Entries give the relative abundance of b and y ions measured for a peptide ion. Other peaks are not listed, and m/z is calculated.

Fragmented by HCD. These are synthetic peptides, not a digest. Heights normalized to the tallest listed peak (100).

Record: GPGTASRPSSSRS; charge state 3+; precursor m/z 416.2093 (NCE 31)
> 155.081 9 (b2)
> 212.103 4 (b3)
> 310.654 1 (y6++)
> 388.704 2 (y7++)
> 432.220 6 (y8++)
> 467.739 21 (y9++)
> 518.263 18 (y10++)
> 546.773 100 (y11++)
> 595.300 1 (y12++)
> 620.300 7 (y6)

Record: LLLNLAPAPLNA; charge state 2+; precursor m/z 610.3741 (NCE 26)
> 204.098 67 (y2)
> 227.175 28 (b2)
> 317.182 8 (y3)
> 340.259 6 (b3)
> 414.235 100 (y4)
> 454.302 31 (b4)
> 485.272 9 (y5)
> 567.386 25 (b5)
> 582.325 76 (y6)
> 638.424 50 (b6)
> 653.362 35 (y7)
> 806.513 80 (b8)
> 1016.650 22 (b10)

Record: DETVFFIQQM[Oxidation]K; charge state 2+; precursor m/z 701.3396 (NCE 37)
> 147.113 7 (y1)
> 245.077 100 (b2)
> 294.148 21 (y2)
> 346.124 51 (b3)
> 422.207 11 (y3)
> 445.193 5 (b4)
> 550.265 16 (y4)
> 663.349 19 (y5)
> 810.418 16 (y6)
> 957.486 21 (y7)